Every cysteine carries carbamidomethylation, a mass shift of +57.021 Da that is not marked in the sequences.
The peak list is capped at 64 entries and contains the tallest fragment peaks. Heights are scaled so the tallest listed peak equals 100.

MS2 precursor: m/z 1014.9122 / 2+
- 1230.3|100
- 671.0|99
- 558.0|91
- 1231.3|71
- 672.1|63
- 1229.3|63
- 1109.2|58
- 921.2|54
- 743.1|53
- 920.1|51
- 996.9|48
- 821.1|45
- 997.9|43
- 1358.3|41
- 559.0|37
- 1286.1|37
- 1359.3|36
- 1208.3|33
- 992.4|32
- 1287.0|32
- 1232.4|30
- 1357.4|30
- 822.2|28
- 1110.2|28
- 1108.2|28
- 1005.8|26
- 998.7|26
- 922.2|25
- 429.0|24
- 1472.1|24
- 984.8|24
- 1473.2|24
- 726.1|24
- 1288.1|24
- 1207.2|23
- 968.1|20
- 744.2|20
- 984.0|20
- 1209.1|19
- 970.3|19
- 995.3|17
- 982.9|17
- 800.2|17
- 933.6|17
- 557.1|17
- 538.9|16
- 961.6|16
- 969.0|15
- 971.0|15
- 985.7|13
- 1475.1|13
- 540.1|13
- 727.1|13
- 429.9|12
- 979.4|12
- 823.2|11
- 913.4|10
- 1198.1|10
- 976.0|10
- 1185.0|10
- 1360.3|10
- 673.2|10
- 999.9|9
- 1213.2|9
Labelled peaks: b5 557.1 | b5-NH3 540.1 | b8-H2O 913.4 | prec-H2O++ 1005.8
Candidates, best first:
#1 DNLTLWTSDM(ox)QDQMDEA, probability 65%
#2 DNLTLWTSDMQDQM(ox)DEA, probability 20%
These differ only in where the modification sits.
Neutral mass: 2027.810 Da

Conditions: Proteolytic enzyme: trypsin. Fragmentation by CID. Fragments were measured at unit resolution, so match them within 0.5 m/z.